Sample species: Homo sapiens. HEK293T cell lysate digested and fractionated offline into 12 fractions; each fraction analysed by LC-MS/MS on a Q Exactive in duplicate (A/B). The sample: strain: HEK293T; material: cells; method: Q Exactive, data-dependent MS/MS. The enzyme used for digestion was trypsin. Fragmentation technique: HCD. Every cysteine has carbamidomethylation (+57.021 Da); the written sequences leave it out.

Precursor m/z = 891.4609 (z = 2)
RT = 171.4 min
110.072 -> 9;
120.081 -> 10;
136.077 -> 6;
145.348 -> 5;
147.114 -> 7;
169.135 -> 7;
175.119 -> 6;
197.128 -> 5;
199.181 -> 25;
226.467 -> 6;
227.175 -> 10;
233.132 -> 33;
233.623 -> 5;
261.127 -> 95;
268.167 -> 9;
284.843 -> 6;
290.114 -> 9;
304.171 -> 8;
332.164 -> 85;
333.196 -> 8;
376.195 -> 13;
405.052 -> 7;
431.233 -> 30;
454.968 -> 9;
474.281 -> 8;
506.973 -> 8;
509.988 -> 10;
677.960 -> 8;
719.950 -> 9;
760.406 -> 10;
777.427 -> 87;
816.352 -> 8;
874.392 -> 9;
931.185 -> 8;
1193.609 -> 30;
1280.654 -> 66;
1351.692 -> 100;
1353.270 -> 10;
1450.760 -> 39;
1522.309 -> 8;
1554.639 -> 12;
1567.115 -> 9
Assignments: F immonium = 120.081, y1+ = 175.119, b2-CH4SO+ = 197.128, a2+ = 233.132, b2+ = 261.127, b3-CH4SO+ = 268.167, a3+ = 304.171, b3+ = 332.164, b4+ = 431.233, y7-NH3+ = 760.406, y7+ = 777.427, b9-H2O+ = 874.392, y11+ = 1193.609, y12+ = 1280.654, y13+ = 1351.692, y14+ = 1450.760
Top candidate: M(+15.99)LAVASSSEIPTFVTGR
P(correct): 0.90
Could also be: none
Theoretical neutral mass: 1780.9029 Da; Error: +2.4 ppm; Share of listed intensity explained: 73%; Bond coverage: 7 of 16; From protein: Cullin-9 (CUL9, Q8IWT3); Location: 800-816; Stretches of unproven order: M1-L2, S7-I10, P11-G16